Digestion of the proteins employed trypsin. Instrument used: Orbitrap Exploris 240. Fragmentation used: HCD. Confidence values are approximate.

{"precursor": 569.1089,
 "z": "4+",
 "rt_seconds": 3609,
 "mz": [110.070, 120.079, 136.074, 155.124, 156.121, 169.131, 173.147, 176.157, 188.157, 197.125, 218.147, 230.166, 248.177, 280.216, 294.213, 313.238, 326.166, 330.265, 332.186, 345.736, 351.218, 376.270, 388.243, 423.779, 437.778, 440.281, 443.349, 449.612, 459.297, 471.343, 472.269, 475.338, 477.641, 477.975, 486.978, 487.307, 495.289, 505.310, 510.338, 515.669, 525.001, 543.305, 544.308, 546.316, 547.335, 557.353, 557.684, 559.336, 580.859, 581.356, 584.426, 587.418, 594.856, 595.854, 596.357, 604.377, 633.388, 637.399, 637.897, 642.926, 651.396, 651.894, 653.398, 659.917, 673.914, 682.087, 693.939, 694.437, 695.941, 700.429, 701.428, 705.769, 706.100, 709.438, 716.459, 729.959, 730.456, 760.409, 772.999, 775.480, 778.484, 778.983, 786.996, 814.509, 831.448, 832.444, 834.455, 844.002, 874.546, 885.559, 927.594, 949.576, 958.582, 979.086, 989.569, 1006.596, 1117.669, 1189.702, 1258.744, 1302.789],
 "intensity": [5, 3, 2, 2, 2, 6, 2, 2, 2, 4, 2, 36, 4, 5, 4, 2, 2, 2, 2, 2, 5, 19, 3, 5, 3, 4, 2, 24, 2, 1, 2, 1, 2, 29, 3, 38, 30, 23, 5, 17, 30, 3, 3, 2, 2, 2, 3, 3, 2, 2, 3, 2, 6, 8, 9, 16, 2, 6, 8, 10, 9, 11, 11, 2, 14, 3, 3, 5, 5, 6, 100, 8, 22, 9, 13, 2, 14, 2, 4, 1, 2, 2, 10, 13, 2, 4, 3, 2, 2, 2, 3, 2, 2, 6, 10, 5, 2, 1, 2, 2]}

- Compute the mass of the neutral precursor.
  From (m/z − 1.00728) × 4 we get 2272.406 Da.

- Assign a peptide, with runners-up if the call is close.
  * [TMT6plex]-K[TMT6plex]MGVDK[TMT6plex]IIPVEK[TMT6plex] - 0.99

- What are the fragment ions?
  y1+: 376.270
y2+: 505.310
y3+: 604.377
y4+: 701.428
y4++: 351.218
y5+: 814.509
y6+: 927.594
y7++: 642.926
y10++: 778.484
y11++: 844.002
b1+: 587.418
b1++: 294.213
b3+: 775.480
b3++: 388.243
b4+: 874.546
b4++: 437.778
b5+: 989.569
b5++: 495.289
b6++: 673.914
b6+++: 449.612
b7++: 730.456
b7+++: 487.307
b8++: 786.996
b8+++: 525.001
b9+++: 557.353
b11++: 949.576
b11+++: 633.388
int PV-CO: 169.131
int PV: 197.125
int PVE: 326.166
int K[TMT6plex]I-CO: 443.349
int K[TMT6plex]I: 471.343
int K[TMT6plex]II: 584.426
cleaved tag: 230.166
b9+++ M+1: 557.684
y10++ M+1: 778.983

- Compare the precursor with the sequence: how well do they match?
  Since the calculated m/z is 569.1164, the error works out to -13.1 ppm.

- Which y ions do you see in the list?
  y1, y2, y3, y4, y5, y6, y7, y10 and y11.

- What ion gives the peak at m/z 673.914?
  The identity of the m/z 673.914 peak is b6++: the first 6 residues (KMGVDK), charge 2+.